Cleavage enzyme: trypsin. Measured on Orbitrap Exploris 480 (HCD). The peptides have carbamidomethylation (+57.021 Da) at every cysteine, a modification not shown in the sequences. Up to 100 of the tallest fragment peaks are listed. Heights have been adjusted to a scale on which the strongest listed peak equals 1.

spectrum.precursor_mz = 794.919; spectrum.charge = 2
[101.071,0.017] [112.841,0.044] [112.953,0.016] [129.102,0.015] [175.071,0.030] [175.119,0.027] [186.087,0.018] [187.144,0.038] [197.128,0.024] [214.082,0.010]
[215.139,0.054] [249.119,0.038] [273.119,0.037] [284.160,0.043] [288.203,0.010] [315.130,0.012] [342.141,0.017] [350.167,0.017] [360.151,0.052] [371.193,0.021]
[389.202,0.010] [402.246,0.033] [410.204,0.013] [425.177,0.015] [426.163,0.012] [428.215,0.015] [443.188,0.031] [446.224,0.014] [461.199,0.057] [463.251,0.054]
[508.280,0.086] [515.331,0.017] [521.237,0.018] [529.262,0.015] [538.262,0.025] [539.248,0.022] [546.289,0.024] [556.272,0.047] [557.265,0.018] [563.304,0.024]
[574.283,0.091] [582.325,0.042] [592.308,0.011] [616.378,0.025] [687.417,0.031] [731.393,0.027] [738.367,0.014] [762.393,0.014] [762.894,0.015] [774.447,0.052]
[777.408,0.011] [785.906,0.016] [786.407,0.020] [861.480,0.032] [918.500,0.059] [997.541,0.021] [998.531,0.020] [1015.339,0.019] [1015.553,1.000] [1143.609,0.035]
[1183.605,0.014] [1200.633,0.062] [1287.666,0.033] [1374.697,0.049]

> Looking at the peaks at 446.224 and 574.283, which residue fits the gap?
The residue matching the gap of 128.059 is glutamine (Q), residue mass 128.059.

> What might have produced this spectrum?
{"ITSSGQPGSSATINIR": "confident"}

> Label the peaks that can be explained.
y1 175.12
y2 288.20
y3 402.25
y4 515.33
y5 616.38
y6 687.42
y7 774.45
y8 861.48
y9 918.50
y10 1015.55
y10(2+) 508.28
y11 1143.61
y12 1200.63
y13 1287.67
y14 1374.70
b2 215.14
b4 389.20
b5 446.22
b6 574.28
y10-18 997.54
y10-17 998.53
y11-18(2+) 563.30
y12-17 1183.61
y12-17(2+) 592.31
b2-18 197.13
b3-18 284.16
b4-18 371.19
b5-18 428.22
b6-18 556.27
a2 187.14
a6 546.29
precursor-18(2+) 785.91
precursor-17(2+) 786.41
internal SS 175.07
internal GQ 186.09
internal SGQ 273.12
internal SSGQ 360.15
immonium Q 101.07